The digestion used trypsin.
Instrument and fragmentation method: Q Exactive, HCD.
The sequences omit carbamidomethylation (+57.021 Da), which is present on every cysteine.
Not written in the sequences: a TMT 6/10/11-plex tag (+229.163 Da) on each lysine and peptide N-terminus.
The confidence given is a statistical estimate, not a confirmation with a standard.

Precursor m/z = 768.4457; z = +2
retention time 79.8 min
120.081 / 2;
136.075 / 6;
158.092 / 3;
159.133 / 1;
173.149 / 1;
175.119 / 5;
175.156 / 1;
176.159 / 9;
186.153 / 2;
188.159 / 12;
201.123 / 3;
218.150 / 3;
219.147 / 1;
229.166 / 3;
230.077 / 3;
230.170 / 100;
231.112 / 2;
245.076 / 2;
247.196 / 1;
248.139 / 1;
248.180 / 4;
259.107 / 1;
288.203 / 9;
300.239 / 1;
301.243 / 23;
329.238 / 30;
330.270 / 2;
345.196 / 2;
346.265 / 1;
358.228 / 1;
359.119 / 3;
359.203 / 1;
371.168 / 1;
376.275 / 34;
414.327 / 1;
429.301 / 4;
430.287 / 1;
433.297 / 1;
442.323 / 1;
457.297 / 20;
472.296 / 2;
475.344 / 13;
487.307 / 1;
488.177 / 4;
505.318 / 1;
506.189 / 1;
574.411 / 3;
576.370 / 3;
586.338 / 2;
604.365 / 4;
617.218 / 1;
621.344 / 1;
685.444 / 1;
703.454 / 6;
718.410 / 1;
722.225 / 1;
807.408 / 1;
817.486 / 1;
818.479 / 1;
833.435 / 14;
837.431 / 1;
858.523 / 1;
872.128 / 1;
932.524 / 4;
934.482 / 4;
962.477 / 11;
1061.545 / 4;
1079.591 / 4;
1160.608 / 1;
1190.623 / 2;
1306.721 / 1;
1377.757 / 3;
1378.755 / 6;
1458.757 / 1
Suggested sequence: VQFGGDEVVK
Confidence: 0.99
Other contenders: n/a
PTMs: only the fixed ones | Calculated monoisotopic mass: 1534.8761 Da | Mass error: +0.5 ppm | Share of listed intensity explained: 72% | Neutral mass: 1534.877 Da | Order taken from the database: none
Marked peaks: {"imm F": 120.081, "int. GGD": 230.077, "whole tag": 230.170, "int. DE": 245.076, "a1": 301.243, "b1": 329.238, "int. GGDE": 359.119, "y1": 376.275, "a2": 429.301, "b2": 457.297, "y2": 475.344, "y3": 574.411, "a3": 576.370, "b3": 604.365, "y4-18": 685.444, "y4": 703.454, "b5": 718.410, "y5": 818.479, "b6": 833.435, "y7": 932.524, "a7": 934.482, "b7": 962.477, "b8": 1061.545, "y8": 1079.591, "b9": 1160.608, "y9-17": 1190.623}